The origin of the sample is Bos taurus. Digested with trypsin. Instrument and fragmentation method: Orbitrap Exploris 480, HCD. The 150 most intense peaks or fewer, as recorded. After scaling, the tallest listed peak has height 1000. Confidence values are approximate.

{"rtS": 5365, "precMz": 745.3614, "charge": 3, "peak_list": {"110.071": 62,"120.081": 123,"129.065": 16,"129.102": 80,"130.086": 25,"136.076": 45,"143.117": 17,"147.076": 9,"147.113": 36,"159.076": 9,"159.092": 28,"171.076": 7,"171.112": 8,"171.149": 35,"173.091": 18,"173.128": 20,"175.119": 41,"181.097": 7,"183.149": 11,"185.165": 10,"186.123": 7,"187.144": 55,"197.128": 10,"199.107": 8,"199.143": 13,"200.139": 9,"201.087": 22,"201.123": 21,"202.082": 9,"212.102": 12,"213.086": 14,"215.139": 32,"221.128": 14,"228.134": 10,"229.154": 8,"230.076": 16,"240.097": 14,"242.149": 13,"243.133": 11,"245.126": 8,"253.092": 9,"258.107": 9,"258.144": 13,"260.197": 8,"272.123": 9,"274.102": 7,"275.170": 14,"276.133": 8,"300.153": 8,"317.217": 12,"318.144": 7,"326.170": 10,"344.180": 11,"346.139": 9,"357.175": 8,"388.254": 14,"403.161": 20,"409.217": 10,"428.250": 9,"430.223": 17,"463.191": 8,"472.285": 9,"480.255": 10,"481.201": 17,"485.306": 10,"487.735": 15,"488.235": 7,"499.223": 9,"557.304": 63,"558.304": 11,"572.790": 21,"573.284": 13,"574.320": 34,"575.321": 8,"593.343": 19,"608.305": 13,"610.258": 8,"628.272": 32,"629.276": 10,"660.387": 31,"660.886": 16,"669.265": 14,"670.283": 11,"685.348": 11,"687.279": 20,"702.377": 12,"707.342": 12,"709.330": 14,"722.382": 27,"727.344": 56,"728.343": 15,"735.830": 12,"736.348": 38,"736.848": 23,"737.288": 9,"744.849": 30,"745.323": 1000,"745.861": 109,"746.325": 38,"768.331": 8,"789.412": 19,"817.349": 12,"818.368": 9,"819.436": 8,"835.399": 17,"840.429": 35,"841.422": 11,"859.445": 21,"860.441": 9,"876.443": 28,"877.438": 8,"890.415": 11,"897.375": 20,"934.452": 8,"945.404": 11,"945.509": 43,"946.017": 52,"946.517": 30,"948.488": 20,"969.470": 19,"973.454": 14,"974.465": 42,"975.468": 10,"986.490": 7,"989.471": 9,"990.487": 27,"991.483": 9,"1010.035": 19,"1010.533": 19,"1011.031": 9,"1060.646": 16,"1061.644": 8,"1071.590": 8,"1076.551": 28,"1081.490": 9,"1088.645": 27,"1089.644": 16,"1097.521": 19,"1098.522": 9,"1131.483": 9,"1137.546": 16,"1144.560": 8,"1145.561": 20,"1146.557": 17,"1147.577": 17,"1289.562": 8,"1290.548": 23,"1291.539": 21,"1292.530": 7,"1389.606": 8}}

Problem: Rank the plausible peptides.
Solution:
* EVHDFVLEQFNSSQGELQK [99%]

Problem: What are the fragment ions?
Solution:
- 147.113: y1+
- 275.170: y2+
- 388.254: y3+
- 574.320: y5+
- 702.377: y6+
- 789.412: y7+
- 876.443: y8+
- 990.487: y9+
- 1137.546: y10+
- 481.201: b4+
- 628.272: b5+
- 727.344: b6+
- 840.429: b7+
- 969.470: b8+
- 1097.521: b9+
- 129.102: y1-H2O+
- 130.086: y1-NH3+
- 258.144: y2-NH3+
- 557.304: y5-NH3+
- 685.348: y6-NH3+
- 973.454: y9-NH3+
- 463.191: b4-H2O+
- 610.258: b5-H2O+
- 709.330: b6-H2O+
- 201.123: a2+
- 300.153: internal GEL
- 110.071: Imm-H
- 120.081: Imm-F
- 558.304: y5-NH3+ M+1
- 575.321: y5+ M+1
- 629.276: b5+ M+1
- 728.343: b6+ M+1
- 877.438: y8+ M+1
- 991.483: y9+ M+1
- 1098.522: b9+ M+1

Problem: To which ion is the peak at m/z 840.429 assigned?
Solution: At m/z 840.429: b7+, corresponding to the first 7 residues (EVHDFVL), charge 1+.

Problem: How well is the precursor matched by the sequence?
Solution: The theoretical m/z is 745.3623, which gives an error of -1.2 ppm.

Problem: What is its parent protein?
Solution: Phosphatidylinositol 4-kinase alpha (PI4KA, O02811), residues 398 to 416.